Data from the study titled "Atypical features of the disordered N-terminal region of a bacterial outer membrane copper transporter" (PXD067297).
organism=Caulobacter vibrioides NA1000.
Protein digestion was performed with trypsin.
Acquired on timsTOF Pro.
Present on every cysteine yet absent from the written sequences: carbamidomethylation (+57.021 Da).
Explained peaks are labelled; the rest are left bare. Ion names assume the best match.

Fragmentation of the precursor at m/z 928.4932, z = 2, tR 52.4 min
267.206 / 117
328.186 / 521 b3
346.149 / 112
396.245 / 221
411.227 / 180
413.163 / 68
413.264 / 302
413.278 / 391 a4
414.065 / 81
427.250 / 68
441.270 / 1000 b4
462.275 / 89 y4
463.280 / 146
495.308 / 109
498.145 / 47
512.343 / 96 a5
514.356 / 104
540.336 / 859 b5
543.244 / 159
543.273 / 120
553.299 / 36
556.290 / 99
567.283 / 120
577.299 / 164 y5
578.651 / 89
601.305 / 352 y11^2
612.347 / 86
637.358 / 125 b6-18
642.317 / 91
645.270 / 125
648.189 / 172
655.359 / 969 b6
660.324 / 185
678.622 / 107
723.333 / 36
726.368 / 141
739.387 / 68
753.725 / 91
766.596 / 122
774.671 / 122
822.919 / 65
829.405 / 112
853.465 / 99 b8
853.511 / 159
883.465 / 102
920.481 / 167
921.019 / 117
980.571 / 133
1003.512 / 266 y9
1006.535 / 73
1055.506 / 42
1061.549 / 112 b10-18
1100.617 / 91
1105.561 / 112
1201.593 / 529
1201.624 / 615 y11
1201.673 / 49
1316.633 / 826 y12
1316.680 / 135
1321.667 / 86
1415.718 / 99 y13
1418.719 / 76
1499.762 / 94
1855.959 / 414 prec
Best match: VLDIVDPTPQ[Deamidated]TVDALMK
Reliability: 0.85
Other contenders: another sequence or form [0.15]
PTMs: deamidation on Q10; Elemental formula: C82H138N18O28S; Theoretical neutral mass: 1854.9649 Da; Mass error: +3.8 ppm; Explained intensity: 55%; Bond coverage: 7 of 16; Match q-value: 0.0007; Taxon: Caulobacter vibrioides; Stretches of unproven order: V1-D3, P7-T8, P9-V12, A14-K17